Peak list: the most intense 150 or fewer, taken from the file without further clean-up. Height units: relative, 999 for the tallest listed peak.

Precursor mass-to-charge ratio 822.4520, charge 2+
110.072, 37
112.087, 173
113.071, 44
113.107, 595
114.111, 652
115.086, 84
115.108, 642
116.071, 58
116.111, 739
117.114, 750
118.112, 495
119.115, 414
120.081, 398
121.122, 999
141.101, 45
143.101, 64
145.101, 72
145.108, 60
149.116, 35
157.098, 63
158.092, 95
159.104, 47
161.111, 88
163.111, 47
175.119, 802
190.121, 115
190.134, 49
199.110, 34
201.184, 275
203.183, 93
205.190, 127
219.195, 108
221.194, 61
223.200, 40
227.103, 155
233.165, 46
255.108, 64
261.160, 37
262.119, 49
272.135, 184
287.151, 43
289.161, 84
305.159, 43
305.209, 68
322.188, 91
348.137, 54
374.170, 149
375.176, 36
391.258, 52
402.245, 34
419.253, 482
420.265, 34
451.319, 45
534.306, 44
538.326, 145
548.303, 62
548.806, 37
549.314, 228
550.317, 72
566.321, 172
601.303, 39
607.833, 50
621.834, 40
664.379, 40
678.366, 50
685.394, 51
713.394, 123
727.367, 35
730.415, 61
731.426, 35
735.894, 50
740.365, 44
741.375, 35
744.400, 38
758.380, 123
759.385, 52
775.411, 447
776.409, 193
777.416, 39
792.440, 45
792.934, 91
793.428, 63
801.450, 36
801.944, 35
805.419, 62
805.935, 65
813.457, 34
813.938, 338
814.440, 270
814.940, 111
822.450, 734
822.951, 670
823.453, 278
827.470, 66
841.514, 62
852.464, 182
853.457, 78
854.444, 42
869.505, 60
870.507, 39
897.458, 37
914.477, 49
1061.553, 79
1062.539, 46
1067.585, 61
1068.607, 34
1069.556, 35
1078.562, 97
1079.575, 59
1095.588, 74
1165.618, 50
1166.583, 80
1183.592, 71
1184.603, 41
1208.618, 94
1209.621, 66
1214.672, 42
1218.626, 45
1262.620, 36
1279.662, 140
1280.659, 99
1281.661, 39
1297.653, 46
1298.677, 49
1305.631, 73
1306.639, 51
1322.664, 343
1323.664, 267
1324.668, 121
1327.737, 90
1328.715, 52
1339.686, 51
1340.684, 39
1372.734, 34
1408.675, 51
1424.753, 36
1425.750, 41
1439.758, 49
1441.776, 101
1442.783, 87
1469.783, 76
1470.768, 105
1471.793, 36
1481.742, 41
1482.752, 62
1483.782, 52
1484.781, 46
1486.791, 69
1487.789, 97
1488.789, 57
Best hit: [+304.2054]-NFFRPEFLNR 0.99
PTMs: an iTRAQ 8-plex tag on the N-terminus; Formula: C70[13C]7H114N21[15N]O18; Theoretical neutral mass: 1642.8887 Da; Neutral mass: 1642.889 Da; Order not shown by the fragments: none
Fragment annotation: y1 175.12, y2 289.16, y3 402.25, y4 549.31, y5 678.37, y6 775.41, y8 1078.56, b1 419.25, b2 566.32, b3 713.39, b4 869.51, b6 1095.59, b6²⁺ 548.30, b7²⁺ 621.83, b9 1469.78, y1-NH3 158.09, y2-NH3 272.14, y6-NH3 758.38, y7-NH3 914.48, y8-NH3 1061.55, y9-NH3 1208.62, b4-NH3 852.46, a1 391.26, a2 538.33, a3 685.39, p-H2O²⁺ 813.46, p-NH3²⁺ 813.94, p²⁺ 822.45, PE internal 227.10, FL-CO internal 233.17, FL internal 261.16, PEF internal 374.17, immonium R-NH3 112.09, reporter 113.11, reporter 114.11, reporter 115.11, reporter 116.11, reporter 117.11, reporter 118.11, reporter 119.12, reporter 121.12, PEF internal iso1 375.18, b6²⁺ iso1 548.81, y4 iso1 550.32, y6-NH3 iso1 759.39, y6 iso1 776.41, y6 iso2 777.42, p-NH3²⁺ iso1 814.44, p-NH3²⁺ iso2 814.94, p²⁺ iso1 822.95, p²⁺ iso2 823.45, b4 iso1 870.51, y8 iso1 1079.58, y9-NH3 iso1 1209.62

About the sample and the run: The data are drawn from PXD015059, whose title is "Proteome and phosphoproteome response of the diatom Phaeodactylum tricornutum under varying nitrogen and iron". Taxonomy: Phaeodactylum tricornutum. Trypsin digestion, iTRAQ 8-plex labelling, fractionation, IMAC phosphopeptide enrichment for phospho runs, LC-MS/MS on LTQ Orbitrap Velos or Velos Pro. Recorded for this sample: material: cells. The peptides come from proteins digested with trypsin. Spectrometer: LTQ Orbitrap Velos.